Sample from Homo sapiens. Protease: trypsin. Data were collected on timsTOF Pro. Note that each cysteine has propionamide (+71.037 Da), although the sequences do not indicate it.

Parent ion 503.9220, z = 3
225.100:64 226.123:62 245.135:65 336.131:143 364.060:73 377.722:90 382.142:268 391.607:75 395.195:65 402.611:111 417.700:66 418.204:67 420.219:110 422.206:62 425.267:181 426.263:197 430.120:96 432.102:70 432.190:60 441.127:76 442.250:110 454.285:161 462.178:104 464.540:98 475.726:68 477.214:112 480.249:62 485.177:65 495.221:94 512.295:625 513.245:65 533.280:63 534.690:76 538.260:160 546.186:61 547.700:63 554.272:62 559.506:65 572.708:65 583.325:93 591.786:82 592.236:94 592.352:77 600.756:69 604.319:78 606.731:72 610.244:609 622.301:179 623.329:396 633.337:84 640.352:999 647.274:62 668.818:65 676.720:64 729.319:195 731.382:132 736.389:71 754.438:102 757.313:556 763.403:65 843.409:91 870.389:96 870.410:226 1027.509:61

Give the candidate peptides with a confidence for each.
1) DEHLDFIQSHLR (confidence 99%)

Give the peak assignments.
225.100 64 internal SH
226.123 62 n/a
245.135 65 n/a
336.131 143 n/a
364.060 73 n/a
377.722 90 n/a
382.142 268 b3
391.607 75 n/a
395.195 65 n/a
402.611 111 n/a
417.700 66 n/a
418.204 67 n/a
420.219 110 n/a
422.206 62 n/a
425.267 181 y3
426.263 197 n/a
430.120 96 n/a
432.102 70 n/a
432.190 60 n/a
441.127 76 n/a
442.250 110 y7-NH3²⁺
454.285 161 n/a
462.178 104 n/a
464.540 98 n/a
475.726 68 n/a
477.214 112 b4-H2O
480.249 62 n/a
485.177 65 n/a
495.221 94 b4
512.295 625 y4
513.245 65 internal HLDF
533.280 63 n/a
534.690 76 n/a
538.260 160 n/a
546.186 61 n/a
547.700 63 n/a
554.272 62 n/a
559.506 65 n/a
572.708 65 n/a
583.325 93 n/a
591.786 82 n/a
592.236 94 b5-H2O
592.352 77 n/a
600.756 69 n/a
604.319 78 n/a
606.731 72 n/a
610.244 609 b5
622.301 179 n/a
623.329 396 y5-NH3
633.337 84 y10²⁺
640.352 999 y5
647.274 62 n/a
668.818 65 n/a
676.720 64 n/a
729.319 195 a6
731.382 132 n/a
736.389 71 n/a
754.438 102 n/a
757.313 556 b6
763.403 65 n/a
843.409 91 n/a
870.389 96 b7
870.410 226 n/a
1027.509 61 n/a

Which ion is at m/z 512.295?
At m/z 512.295: y4, corresponding to the last 4 residues (SHLR), charge 1+.